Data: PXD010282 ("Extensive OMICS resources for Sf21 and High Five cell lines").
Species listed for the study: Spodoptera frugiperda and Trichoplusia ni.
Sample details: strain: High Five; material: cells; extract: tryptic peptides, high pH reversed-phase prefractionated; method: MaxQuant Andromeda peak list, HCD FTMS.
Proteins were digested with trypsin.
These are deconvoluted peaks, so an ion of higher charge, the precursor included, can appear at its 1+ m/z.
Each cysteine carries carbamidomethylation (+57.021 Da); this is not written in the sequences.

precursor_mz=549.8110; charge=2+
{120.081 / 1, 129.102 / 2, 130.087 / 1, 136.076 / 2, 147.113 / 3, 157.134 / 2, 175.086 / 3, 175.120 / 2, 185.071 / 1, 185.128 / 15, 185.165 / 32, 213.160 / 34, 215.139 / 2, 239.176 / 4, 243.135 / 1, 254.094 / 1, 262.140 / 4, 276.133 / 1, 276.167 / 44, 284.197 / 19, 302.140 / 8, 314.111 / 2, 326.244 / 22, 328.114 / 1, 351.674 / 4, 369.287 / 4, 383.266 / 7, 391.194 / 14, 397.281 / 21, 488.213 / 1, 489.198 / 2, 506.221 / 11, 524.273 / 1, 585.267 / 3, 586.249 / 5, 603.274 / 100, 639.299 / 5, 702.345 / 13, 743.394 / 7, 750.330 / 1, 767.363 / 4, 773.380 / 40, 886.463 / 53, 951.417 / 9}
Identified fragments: [(175.120, "y1 +R"), (276.167, "y2 +T"), (391.194, "y3 +D"), (506.221, "y4 +N(deam)"), (603.274, "y5 +P"), (302.140, "y5^2"), (702.345, "y6 +V"), (351.674, "y6^2"), (773.380, "y7 +A"), (886.463, "y8 +I"), (213.160, "b2 +LV"), (326.244, "b3 +I"), (397.281, "b4 +A"), (488.213, "y4-18"), (489.198, "y4-17"), (585.267, "y5-18"), (586.249, "y5-17"), (185.165, "a2"), (369.287, "a4"), (157.134, "IA-28 internal"), (185.128, "IA internal"), (284.197, "VIA internal"), (328.114, "PN(deam)D internal"), (383.266, "VIAV internal")]
Peptide call: LVIAVPN(deam)DTR (confident, 99%)
Formula: C48H83N13O16
Calculated monoisotopic mass: 1097.6081 Da
Explained intensity: 89%
Backbone bonds with an ion: 8 of 9
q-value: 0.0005
Observed mass: 1097.607 Da